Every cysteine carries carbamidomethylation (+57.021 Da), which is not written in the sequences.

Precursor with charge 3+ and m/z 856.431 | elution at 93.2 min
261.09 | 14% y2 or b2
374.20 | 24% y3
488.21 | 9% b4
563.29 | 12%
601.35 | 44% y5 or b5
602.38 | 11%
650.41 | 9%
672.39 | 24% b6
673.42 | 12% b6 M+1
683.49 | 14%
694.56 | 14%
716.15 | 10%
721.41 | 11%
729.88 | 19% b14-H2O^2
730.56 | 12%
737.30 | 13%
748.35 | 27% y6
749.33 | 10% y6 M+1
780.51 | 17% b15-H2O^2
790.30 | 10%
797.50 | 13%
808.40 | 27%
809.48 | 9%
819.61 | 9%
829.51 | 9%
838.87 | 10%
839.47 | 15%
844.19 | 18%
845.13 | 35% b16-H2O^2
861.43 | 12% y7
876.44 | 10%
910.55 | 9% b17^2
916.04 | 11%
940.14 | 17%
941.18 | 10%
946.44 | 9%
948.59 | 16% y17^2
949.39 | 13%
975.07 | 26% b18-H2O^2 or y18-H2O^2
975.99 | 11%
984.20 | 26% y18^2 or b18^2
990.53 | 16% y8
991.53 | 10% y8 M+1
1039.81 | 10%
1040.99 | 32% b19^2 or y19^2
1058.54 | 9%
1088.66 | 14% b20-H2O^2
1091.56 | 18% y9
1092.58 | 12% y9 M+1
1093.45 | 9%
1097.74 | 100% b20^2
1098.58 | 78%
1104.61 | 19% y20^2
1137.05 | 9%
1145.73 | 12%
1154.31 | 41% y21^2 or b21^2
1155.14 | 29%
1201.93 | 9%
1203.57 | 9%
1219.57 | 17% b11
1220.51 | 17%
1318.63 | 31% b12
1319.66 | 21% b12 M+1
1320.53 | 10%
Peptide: LFVQLAGDDMEVSATELM[Oxidation]NILNK
ID confidence: firm
Runners-up: n/a
Chemical formula: C111H183N27O38S2; Explained intensity: 56%; Protein: Calpain small subunit 1 (Capns1, O88456); Measured neutral mass: 2566.271 Da; Order not fixed by the main ion series: L1-V3, L5-A6, G7-E11, S13-A14, M18-I20, L21-K23

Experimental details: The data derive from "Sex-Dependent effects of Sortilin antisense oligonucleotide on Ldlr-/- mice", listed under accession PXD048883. In terms of species, the sample is from Mus musculus. The sample: material: aortic arch; genotype: Ldlr knockout; medium: high-fat diet; time: 15 weeks of treatment; treatment: control antisense oligonucleotide (ASO-CT). Cleavage enzyme: trypsin. Note that the data were acquired on Orbitrap Fusion Lumos with CID fragmentation. MS2 resolution: low (0.5 m/z tolerance).